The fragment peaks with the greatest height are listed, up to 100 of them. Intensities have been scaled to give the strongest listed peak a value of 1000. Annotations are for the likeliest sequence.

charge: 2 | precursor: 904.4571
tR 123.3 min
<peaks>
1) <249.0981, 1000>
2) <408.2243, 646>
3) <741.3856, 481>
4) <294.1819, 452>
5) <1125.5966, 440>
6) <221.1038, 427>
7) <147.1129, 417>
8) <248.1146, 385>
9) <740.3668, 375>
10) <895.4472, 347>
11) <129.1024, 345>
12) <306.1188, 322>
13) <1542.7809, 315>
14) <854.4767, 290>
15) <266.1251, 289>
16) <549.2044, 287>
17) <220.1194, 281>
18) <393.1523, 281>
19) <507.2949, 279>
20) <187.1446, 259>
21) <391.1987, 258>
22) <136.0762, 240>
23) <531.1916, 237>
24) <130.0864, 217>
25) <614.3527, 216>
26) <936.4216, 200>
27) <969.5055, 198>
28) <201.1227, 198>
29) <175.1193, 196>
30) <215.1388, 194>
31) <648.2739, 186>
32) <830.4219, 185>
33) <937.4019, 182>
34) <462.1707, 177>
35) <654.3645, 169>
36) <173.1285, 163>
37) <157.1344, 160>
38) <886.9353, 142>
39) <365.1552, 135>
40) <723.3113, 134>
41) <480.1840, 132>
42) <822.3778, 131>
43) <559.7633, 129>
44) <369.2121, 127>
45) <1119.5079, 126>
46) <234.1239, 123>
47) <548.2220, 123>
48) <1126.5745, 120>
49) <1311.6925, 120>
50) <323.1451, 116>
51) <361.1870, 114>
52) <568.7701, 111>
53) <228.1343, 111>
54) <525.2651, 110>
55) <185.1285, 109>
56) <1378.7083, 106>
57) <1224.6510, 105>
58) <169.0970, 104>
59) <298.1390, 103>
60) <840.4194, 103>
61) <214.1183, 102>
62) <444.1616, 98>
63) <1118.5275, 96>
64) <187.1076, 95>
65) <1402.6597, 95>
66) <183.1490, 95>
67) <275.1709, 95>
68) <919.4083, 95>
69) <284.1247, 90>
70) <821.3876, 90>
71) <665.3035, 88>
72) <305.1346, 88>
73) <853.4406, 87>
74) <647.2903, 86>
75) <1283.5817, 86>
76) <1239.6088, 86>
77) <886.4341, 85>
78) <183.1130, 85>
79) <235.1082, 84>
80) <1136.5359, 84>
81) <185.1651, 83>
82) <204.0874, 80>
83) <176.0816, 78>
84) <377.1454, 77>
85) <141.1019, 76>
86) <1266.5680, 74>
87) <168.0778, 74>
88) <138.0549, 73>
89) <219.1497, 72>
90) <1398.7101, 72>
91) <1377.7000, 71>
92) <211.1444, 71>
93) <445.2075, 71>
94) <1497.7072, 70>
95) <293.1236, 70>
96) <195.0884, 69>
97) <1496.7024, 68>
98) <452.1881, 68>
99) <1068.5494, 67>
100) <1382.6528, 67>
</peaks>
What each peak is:
ion	m/z
y1	147.1129
y2	294.1819
y3	408.2243
y4	507.2949
y5	654.3645
y6	741.3856
y7	854.4767
y8	969.5055
y10	1125.5966
y11	1224.6510
y12	1311.6925
y13	1398.7101
y15	1542.7809
y16++	840.4194
b2	266.1251
b3	323.1451
y1-H2O	129.1024
y1-NH3	130.0864
y3-NH3	391.1987
b2-H2O	248.1146
b2-NH3	249.0981
b3-H2O	305.1346
b3-NH3	306.1188
b4-NH3	393.1523
b5-NH3	480.1840
b7-H2O	665.3035
b8-NH3	723.3113
b9-H2O	821.3876
b9-NH3	822.3778
b10-H2O	936.4216
b10-NH3	937.4019
b12-H2O	1136.5359
b12-H2O++	568.7701
b15-H2O	1496.7024
b15-NH3	1497.7072
p-H2O++	895.4472
int SV-H2O	169.0970
int IS-CO	173.1285
int IS-H2O	183.1130
int SV	187.1076
int HG	195.0884
int IS	201.1227
int VN	214.1183
int SF	235.1082
int FVN	361.1870
Potential peptides: {"QHGSSSVGVDISFVNFK": "99%"}
Elemental formula: C80H122N22O26
Theoretical neutral mass: 1806.8901 Da
Explained intensity: 58%
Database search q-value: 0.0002
Species: Caenorhabditis elegans
Observed mass: 1806.900 Da

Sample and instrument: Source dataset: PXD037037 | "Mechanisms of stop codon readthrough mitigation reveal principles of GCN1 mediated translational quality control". The study covers Caenorhabditis elegans and Homo sapiens. Enzymatic digestion was performed using trypsin. Fragmentation was carried out by HCD, with Q Exactive HF as the instrument.